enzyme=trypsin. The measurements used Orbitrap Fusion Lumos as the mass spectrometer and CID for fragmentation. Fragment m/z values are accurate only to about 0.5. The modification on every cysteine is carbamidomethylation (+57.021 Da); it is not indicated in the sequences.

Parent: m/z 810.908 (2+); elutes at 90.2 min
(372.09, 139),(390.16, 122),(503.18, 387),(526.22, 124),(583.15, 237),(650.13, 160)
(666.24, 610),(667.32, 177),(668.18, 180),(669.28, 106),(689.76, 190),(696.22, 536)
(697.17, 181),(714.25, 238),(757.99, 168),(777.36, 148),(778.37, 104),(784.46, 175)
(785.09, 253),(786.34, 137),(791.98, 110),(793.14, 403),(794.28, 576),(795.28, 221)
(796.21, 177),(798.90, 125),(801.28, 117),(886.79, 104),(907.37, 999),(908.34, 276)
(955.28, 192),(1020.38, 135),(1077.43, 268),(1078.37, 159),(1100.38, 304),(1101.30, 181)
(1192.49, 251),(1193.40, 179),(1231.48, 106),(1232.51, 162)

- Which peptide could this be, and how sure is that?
  1) ELGEDGILQYLENK - confident, 99%

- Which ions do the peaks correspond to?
  907.37 = y7; 666.24 = y5; 794.28 = y6; 696.22 = b7-H2O; 503.18 = y4; 1100.38 = b10-H2O; 908.34 = y7+i; 1077.43 = y9; 1192.49 = y10; 714.25 = b7; 583.15 = b6-H2O; 795.28 = y6+i; 955.28 = b9; 689.76 = y12^2; 697.17 = b7-H2O+i; 1101.30 = b10-H2O+i; 1193.40 = y10+i; 667.32 = y5+i; 1078.37 = y9+i; 777.36 = y6-NH3; 372.09 = y3-H2O; 1020.38 = y8; 526.22 = b5-H2O; 390.16 = y3; 1231.48 = b11

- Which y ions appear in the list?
  y3, y4, y5, y6, y7, y8, y9, y10 and y12.